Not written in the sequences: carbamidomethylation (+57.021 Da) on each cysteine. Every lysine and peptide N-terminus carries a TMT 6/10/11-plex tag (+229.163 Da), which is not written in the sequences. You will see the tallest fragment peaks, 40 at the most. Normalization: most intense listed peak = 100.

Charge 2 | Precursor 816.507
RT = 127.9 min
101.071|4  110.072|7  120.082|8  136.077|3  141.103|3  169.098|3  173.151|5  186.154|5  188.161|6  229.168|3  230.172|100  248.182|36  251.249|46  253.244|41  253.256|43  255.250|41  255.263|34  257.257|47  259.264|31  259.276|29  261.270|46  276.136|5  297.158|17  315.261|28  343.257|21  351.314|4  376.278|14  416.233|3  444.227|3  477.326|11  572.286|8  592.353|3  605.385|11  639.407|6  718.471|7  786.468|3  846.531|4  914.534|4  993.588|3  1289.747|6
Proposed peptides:
  LPAQFQIQTK - 99%
PTMs: only the fixed ones
Formula: C70[13C]8H128N16[15N]2O19
Intensity explained: 32%
Bond coverage: 7 of 9
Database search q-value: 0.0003
Observed mass: 1630.999 Da
Ions assigned: 101.071 (immonium Q), 120.082 (immonium F), 230.172 (tag ion), 315.261 (a1), 343.257 (b1), 376.278 (y1), 477.326 (y2), 605.385 (y3), 639.407 (b4), 718.471 (y4), 846.531 (y5), 914.534 (b6), 1289.747 (y9)

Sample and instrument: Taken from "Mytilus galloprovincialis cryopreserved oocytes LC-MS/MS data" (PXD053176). Taxon: Mytilus galloprovincialis. Proteolysis: trypsin. Acquisition instrument: LTQ Orbitrap Elite.